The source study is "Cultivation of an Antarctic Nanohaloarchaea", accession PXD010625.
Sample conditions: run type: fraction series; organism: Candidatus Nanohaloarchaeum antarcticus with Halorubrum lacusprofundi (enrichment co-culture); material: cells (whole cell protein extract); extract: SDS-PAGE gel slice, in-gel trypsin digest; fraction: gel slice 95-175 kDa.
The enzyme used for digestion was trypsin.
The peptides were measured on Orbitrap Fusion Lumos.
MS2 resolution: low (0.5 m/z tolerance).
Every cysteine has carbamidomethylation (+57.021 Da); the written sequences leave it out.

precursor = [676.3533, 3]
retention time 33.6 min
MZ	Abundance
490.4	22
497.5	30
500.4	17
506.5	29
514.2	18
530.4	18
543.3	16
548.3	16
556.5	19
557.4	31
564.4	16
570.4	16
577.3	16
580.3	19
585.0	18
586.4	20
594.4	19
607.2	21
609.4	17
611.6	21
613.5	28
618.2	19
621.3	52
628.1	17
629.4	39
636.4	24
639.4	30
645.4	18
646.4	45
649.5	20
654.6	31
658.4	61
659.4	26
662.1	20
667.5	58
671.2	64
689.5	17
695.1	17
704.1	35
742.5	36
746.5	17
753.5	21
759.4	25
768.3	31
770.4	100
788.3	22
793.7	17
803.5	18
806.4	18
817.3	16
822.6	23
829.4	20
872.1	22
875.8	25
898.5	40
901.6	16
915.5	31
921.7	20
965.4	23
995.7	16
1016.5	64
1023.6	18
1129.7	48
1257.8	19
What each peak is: b7 = 770.4; y8 = 1016.5; y5 = 621.3; y9 = 1129.7; b8 = 898.5; y10++ = 629.4; b12++ = 704.1; y7 = 915.5; b9++ = 506.5; b15++ = 875.8; b12-H2O++ = 695.1
Best candidate: RAEEQGVKLTYMPFVMK
Assignment confidence: high
Mods: none
Elemental formula: C91H147N23O25S2
Intensity explained: 28%
Cleavages seen: 6 of 16
Observed mass: 2026.038 Da
Residues whose order the peaks leave open: R1-V7, Y11-M12, P13-V15, M16-K17